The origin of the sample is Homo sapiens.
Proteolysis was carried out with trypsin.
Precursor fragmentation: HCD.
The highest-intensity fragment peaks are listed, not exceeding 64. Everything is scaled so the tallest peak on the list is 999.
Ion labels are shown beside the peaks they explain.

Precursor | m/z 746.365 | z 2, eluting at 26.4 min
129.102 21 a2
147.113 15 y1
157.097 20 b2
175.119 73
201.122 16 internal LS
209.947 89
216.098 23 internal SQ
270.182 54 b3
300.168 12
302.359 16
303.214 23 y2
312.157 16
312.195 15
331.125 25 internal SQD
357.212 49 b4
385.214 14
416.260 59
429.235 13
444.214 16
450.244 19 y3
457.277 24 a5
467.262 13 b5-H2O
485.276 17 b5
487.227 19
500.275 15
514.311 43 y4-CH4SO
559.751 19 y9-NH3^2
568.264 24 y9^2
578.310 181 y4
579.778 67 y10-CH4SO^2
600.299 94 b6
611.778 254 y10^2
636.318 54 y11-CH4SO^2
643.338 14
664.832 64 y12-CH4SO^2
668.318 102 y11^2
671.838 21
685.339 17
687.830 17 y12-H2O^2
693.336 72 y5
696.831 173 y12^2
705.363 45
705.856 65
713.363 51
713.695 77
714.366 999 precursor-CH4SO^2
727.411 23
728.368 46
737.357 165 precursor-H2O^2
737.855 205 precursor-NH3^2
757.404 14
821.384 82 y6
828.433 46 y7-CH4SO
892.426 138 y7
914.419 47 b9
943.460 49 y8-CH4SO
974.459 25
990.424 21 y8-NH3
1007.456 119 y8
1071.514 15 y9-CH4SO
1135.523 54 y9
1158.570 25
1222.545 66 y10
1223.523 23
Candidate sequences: {"VGLSQDAQDQM(+15.99)RK": "99%"}
Monoisotopic mass: 1490.7147 Da | Matched intensity: 81% | Measured neutral mass: 1490.715 Da | Order not fixed by the main ion series: none